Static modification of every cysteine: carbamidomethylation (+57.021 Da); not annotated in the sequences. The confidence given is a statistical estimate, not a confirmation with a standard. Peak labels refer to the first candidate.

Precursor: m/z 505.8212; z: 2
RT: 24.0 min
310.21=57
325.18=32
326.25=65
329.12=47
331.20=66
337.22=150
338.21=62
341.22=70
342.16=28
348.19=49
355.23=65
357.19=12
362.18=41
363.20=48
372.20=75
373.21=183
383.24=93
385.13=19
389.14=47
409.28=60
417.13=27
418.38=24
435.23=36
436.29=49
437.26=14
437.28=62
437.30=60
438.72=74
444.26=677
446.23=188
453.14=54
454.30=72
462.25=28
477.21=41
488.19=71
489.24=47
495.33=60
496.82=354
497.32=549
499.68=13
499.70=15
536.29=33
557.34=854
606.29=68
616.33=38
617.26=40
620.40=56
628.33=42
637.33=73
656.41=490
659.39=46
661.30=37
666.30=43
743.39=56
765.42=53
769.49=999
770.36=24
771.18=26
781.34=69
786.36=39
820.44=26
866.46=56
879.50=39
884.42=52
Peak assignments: y3 +PTR 373.21 | y4 +A 444.26 | y5 +L 557.34 | y6 +V 656.41 | y7 +L 769.49 | b3 +QIL 355.23 | b4 +V 454.30 | b3-H2O 337.22 | b3-NH3 338.21 | b4-H2O 436.29 | b4-NH3 437.28 | b6-H2O 620.40 | parent-H2O++ 496.82
Rank 1: QILVLAPTR
Confidence in the match: 99%
Modified residues: none | Molecular formula: C46H83N13O12 | Error: -0.6 ppm | Matched intensity: 58% | Protein match: ATP-dependent RNA helicase DeaD (deaD, Q8XA87) | Cleavage: one end was not made by the enzyme | Order taken from the database: Q1-I2, P7-R9

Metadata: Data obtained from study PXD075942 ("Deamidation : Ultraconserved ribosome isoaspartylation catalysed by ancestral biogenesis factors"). The sample analysed here came from Escherichia coli. Sample conditions: dose: 100 ng injected. The proteins underwent trypsin digestion. Note that the instrument was timsTOF Pro 2.